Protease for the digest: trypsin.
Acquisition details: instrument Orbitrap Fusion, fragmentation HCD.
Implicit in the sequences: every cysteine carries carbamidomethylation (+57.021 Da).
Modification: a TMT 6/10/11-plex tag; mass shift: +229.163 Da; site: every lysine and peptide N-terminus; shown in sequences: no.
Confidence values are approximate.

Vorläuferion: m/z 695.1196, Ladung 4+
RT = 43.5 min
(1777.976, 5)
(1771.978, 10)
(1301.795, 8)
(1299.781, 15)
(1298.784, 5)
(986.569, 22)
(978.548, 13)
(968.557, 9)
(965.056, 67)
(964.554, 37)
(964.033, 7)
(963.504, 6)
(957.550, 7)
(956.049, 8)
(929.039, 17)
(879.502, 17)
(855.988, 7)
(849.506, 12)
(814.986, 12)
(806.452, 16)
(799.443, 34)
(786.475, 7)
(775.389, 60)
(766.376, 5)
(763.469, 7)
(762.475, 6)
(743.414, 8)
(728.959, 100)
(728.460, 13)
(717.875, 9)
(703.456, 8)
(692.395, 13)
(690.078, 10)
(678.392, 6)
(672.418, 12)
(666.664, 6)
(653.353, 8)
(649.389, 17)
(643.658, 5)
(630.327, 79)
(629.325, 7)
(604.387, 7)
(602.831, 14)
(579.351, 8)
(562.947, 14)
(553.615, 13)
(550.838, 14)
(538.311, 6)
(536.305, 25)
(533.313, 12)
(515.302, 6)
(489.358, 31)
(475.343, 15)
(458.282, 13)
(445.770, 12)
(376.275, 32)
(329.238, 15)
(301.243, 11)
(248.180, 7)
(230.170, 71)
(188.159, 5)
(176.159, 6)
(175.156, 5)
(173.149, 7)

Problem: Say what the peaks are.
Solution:
mz,ion
376.275,y1
536.305,y2
649.389,y3
762.475,y4
849.506,y5
978.548,y6
445.770,b4++
538.311,b6++
602.831,b7++
653.353,b8++
717.875,b9++
775.389,b10++
562.947,b11+++
643.658,b13+++
766.376,b10-H2O++
230.170,whole tag

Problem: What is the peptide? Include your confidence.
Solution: KTSDANETEDHLESLICK - 99%

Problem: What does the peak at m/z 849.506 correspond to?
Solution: m/z 849.506 = y5; the last 5 residues (SLICK), charge 1+.

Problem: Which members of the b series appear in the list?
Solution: b4, b6, b7, b8, b9, b10, b11 and b13.

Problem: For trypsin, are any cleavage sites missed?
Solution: 1 in total, after K1.

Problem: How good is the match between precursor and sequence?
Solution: Using the theoretical m/z of 695.1203, one obtains an error of -1.0 ppm.